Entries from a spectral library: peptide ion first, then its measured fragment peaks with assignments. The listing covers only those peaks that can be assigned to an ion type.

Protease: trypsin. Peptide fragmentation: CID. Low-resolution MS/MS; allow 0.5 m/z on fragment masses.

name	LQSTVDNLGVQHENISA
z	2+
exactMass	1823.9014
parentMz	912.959
| mass | RA | Annotation |
| --- | --- | --- |
| 825.20 | 1000 | b15++ |
| 954.47 | 675 | y9 |
| 768.61 | 405 | b14++ |
| 1296.67 | 359 | y12 |
| 955.53 | 305 | y9 isotope |
| 781.46 | 294 | y7-NH3 |
| 1181.66 | 268 | y11 |
| 1583.78 | 247 | y15 |
| 1297.67 | 234 | y12 isotope |
| 670.33 | 171 | y6 |
| 1584.78 | 169 | y15 isotope |
| 741.46 | 165 | b7-NH3 |
| 1067.57 | 150 | y10 |
| 1182.63 | 148 | y11 isotope |
| 644.24 | 127 | b6 |
| 1068.60 | 120 | y10 isotope |
| 758.53 | 104 | b7 |
Probability: 99%